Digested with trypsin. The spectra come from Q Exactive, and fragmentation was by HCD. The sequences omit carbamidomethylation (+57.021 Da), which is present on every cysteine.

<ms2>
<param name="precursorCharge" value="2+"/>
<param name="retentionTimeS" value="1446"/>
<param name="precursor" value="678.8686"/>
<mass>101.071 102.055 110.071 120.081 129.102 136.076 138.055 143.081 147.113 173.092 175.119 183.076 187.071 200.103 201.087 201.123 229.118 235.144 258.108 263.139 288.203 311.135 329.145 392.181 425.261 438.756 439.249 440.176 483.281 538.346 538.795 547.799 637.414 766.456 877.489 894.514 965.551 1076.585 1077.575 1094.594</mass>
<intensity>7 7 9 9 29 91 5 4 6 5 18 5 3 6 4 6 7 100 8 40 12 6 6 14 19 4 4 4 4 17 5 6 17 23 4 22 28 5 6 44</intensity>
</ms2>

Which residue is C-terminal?
R (arginine).

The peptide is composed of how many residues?
Number of residues: 11.

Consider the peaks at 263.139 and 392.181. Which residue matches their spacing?
For a gap of 129.042, the match is glutamate (E), with residue mass 129.043.

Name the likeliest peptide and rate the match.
{"YVEAQEVIHLR": "99%"}

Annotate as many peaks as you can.
101.071 imm. Q, 102.055 imm. E, 110.071 imm. H, 136.076 imm. Y, 173.092 int. EA-CO, 175.119 y1, 183.076 int. EA-H2O, 200.103 int. AQ, 201.087 int. EA, 201.123 int. VE-CO, 229.118 int. VE, 235.144 a2, 258.108 int. QE, 263.139 b2, 288.203 y2, 311.135 int. EAQ-H2O, 329.145 int. EAQ, 392.181 b3, 425.261 y3, 438.756 y7-H2O++, 439.249 y7-NH3++, 483.281 y8++, 538.346 y4, 538.795 y9-H2O++, 547.799 y9++, 637.414 y5, 766.456 y6, 877.489 y7-NH3, 894.514 y7, 965.551 y8, 1076.585 y9-H2O, 1077.575 y9-NH3, 1094.594 y9

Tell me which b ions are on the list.
b2 and b3.

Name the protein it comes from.
Chemotaxis protein CheA (ROSINTL182_07369, C7GBT4), residues 615 to 625 (other genes whose proteins hold it: 1).

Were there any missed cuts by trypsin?
The peptide contains none.